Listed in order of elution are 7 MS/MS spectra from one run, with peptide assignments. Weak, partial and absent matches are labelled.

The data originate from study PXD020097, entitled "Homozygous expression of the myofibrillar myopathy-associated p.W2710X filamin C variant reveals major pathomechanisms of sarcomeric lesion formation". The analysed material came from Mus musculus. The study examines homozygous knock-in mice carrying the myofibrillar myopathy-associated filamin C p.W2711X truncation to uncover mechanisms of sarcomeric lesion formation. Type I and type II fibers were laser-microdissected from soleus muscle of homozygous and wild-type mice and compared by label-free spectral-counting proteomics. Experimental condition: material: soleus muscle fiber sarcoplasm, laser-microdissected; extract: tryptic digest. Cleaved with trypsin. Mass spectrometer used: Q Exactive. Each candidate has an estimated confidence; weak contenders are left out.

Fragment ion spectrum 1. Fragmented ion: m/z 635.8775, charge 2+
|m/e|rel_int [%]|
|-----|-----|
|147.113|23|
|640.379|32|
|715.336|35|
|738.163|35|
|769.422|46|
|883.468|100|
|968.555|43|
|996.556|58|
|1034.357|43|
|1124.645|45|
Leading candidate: [+57.0215]-LRAEIENIKK - 60%; LRAE[+57.0215]IENIKK - 5%
Same sequence; the site is what is uncertain.
Peak identities for the first candidate:
ion	m/z
y1+	147.113
b5+	640.379
b6+	769.422
b7+	883.468
b8+	996.556
b9+	1124.645
a8+	968.555

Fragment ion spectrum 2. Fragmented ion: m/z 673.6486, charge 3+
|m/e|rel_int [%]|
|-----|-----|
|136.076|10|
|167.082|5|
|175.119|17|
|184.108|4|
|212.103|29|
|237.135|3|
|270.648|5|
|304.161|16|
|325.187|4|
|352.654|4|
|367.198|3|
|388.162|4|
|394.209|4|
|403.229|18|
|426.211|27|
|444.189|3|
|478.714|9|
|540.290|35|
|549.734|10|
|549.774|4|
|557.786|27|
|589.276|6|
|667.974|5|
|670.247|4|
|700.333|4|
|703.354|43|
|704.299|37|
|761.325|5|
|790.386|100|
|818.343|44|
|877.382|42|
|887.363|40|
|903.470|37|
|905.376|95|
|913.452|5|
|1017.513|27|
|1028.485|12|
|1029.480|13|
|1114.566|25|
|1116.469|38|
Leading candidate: [+57.0215]-RPDYDGGSPNLSYHVER - 55%; RPD[+57.0215]YDGGSPNLSYHVER - 15%
Same sequence; the site is what is uncertain.
Peak identities for the first candidate:
ion	m/z
y1+	175.119
y2+	304.161
y3+	403.229
y4+	540.290
y4++	270.648
y5+	703.354
y6+	790.386
y7+	903.470
y8+	1017.513
y9+	1114.566
y9++	557.786
b3+	426.211
b4+	589.276
b5+	704.299
b5++	352.654
b6+	761.325
b7+	818.343
b8+	905.376
b10+	1116.469
b8-H2O+	887.363
b8-H2O++	444.189
b10-H2O++	549.734
a8+	877.382
precursor-NH3+++	667.974
internal-PN-CO	184.108
internal-PN	212.103
internal-HV	237.135
internal-PNL	325.187
internal-SYH	388.162
imm. Y	136.076

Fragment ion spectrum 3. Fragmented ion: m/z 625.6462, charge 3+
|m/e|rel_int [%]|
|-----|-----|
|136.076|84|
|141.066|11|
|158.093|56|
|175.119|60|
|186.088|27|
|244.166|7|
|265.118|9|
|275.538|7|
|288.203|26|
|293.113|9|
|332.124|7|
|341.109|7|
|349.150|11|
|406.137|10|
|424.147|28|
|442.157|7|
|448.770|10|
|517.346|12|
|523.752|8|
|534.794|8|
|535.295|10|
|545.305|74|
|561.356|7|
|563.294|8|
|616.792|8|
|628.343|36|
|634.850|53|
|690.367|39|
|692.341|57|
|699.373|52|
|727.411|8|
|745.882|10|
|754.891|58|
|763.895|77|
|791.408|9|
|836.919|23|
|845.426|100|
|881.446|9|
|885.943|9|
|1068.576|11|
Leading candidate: NAYEESLDH[+57.0215]LETLKR - 35%; NAYEESLD[+57.0215]HLETLKR - 30%; NAYEESLDHLE[+57.0215]TLKR - 5%
Same sequence; the site is what is uncertain.
Peak identities for the first candidate:
ion	m/z
y1+	175.119
y4+	517.346
y8+	1068.576
y8++	534.794
y10++	634.850
y11++	699.373
y12++	763.895
y13++	845.426
b2+	186.088
b3+	349.150
y11-H2O++	690.367
y12-H2O++	754.891
y13-NH3++	836.919
b3-NH3+	332.124
a2+	158.093
internal-YE-CO	265.118
internal-YE	293.113
imm. Y	136.076
y8++ iso1	535.295

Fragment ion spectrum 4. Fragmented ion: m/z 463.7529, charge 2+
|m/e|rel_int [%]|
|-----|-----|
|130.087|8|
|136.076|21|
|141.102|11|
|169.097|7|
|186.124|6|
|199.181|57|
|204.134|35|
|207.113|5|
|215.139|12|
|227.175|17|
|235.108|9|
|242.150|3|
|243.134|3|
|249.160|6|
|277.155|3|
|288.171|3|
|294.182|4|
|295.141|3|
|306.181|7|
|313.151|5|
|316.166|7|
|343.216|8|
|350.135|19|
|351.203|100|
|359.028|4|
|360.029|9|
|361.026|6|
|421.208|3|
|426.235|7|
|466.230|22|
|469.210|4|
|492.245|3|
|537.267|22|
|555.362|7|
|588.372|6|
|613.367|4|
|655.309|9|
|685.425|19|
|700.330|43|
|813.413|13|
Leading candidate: ILYADFK[+57.0215] - 50%; ILYAD[+57.0215]FK - 20%
Same sequence; the site is what is uncertain.
Peak identities for the first candidate:
ion	m/z
y1+	204.134
y2+	351.203
y3+	466.230
y4+	537.267
y5+	700.330
y6+	813.413
b2+	227.175
y1-H2O+	186.124
a2+	199.181
internal-YA-CO	207.113
internal-YA	235.108
internal-LY-CO	249.160
internal-LY	277.155
internal-YAD	350.135
imm. Y	136.076

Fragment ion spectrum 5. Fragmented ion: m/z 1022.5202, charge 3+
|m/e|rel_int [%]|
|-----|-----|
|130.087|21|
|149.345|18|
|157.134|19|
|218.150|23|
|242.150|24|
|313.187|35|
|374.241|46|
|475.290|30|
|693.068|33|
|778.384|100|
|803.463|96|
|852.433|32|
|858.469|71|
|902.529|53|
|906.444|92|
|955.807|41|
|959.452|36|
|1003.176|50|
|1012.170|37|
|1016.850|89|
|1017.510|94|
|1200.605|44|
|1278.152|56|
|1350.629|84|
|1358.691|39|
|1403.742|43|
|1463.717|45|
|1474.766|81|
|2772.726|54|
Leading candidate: ALQEAHQQTLDDLQAEEDKVNTLTK[+27.9949]AK - 40%
Peak identities:
ion	m/z
y2+	218.150
y3+	374.241
y4+	475.290
y7+	803.463
y8+	902.529
y12+	1403.742
y13+	1474.766
y15++	858.469
b3+	313.187
b7+	778.384
b8+	906.444
b12+	1350.629
b13+	1463.717
y1-NH3+	130.087
a2+	157.134
precursor-NH3+++	1016.850
internal-LQ	242.150

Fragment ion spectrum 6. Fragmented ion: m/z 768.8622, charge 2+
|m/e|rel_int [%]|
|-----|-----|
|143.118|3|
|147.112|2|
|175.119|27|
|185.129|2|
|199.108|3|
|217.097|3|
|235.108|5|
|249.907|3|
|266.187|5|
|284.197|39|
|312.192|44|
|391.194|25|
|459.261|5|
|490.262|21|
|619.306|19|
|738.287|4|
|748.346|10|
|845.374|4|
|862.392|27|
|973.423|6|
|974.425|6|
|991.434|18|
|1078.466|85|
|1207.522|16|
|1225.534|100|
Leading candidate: [+27.9949]-IGIFSENEEVTDR - 90%
Mass error: -0.3 ppm
Intensity explained: 95%
Protein: Sarcoplasmic/endoplasmic reticulum calcium ATPase 1 (Atp2a1, Q8R429)
Peak identities:
ion	m/z
y1+	175.119
y3+	391.194
y4+	490.262
y5+	619.306
y6+	748.346
y7+	862.392
y8+	991.434
y9+	1078.466
y10+	1225.534
b2+	199.108
b3+	312.192
b4+	459.261
y8-H2O+	973.423
y10-H2O+	1207.522
a3+	284.197
internal-FS-H2O	217.097
internal-FS	235.108
y8-H2O+ iso1	974.425

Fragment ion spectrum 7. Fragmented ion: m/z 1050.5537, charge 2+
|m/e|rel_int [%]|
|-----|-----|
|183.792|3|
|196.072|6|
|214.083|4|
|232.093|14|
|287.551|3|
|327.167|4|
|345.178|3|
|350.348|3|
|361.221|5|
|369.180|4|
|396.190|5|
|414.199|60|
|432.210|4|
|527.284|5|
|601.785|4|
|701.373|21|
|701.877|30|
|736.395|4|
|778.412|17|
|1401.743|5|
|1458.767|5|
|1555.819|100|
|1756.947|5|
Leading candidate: [+57.0215]-SSISIPGPPETLQIFDVSR - 35%
Peak identities:
ion	m/z
y3+	361.221
y6+	736.395
y12+	1401.743
y12++	701.373
y13+	1458.767
y14+	1555.819
y14++	778.412
b2+	232.093
b3+	345.178
b4+	432.210
b2-H2O+	214.083
b3-H2O+	327.167
b4-H2O+	414.199
b5-H2O+	527.284
y12++ iso1	701.877